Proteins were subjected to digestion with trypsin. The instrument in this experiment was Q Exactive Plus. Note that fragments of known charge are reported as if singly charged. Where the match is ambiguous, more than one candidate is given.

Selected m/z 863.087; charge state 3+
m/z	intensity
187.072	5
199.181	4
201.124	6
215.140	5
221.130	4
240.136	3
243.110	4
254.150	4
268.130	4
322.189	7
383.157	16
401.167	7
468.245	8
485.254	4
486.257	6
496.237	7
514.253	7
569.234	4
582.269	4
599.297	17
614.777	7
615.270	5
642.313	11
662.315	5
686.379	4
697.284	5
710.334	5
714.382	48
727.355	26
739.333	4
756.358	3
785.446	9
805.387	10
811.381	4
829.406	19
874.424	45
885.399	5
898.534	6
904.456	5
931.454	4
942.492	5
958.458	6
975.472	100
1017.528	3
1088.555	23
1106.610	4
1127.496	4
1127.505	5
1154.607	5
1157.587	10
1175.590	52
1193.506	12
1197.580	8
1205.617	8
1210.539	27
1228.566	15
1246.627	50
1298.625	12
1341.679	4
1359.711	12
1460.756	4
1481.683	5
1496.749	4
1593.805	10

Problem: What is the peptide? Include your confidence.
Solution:
#1 EGVDIQNENQTLASITFQNYFR	confident

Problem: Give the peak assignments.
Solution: y7 975.472; y9 1175.590; y10 1246.627; y6 874.424; b11-H2O 1210.539; y5 727.355; y8 1088.555; y4 599.297; b4-H2O 383.157; y11 1359.711; b6 642.313; y9-H2O 1157.587; b4 401.167; b5-H2O 496.237; b5 514.253; y2 322.189; internal SI 201.124; a5 486.257; b8 885.399; b2 187.072; y5-NH3 710.334; b14-H2O 1481.683; internal TL 215.140; b10 1127.496; y3 485.254; internal QN 243.110; y12 1460.756; y4-NH3 582.269; b7-NH3 739.333; b3-H2O 268.130; b7 756.358

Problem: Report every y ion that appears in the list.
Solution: y2, y3, y4, y5, y6, y7, y8, y9, y10, y11 and y12.